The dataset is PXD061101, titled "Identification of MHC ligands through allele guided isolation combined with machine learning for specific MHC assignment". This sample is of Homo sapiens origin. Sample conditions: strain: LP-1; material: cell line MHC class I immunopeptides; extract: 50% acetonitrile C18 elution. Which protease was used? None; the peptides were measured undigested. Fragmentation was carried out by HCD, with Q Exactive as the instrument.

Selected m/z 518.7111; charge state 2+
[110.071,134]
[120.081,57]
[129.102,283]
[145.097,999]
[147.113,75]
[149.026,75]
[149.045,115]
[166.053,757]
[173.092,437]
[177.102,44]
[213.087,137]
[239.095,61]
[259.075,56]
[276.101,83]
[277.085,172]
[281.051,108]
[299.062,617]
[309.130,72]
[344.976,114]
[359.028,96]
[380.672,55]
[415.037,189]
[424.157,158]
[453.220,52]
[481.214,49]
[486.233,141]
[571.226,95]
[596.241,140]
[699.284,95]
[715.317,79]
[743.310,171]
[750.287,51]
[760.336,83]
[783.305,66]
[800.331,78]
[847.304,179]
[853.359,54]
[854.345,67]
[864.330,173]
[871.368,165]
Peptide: TANGHDFQM[+15.9949]
Reliability: 99%
Modifications: oxidation on M9
Theoretical neutral mass: 1035.4080 Da
Share of listed intensity explained: 62%
Cleavages seen: 6 of 8
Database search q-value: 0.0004
Protein: Proto-oncogene vav (VAV1, P15498)
Protein's organism: Homo sapiens
Neutral mass: 1035.408 Da
Marked peaks:
m/z 110.07: imm. H
m/z 120.08: imm. F
m/z 145.10: a2
m/z 166.05: y1
m/z 173.09: b2
m/z 276.10: y2-H2O
m/z 277.09: y2-NH3
m/z 309.13: int(NGH)
m/z 424.16: y3-NH3
m/z 453.22: a5
m/z 481.21: b5
m/z 596.24: b6
m/z 715.32: a7
m/z 743.31: b7
m/z 750.29: y6
m/z 800.33: y7-CH4SO
m/z 847.30: y7-NH3
m/z 853.36: b8-H2O
m/z 854.35: b8-NH3
m/z 864.33: y7
m/z 871.37: b8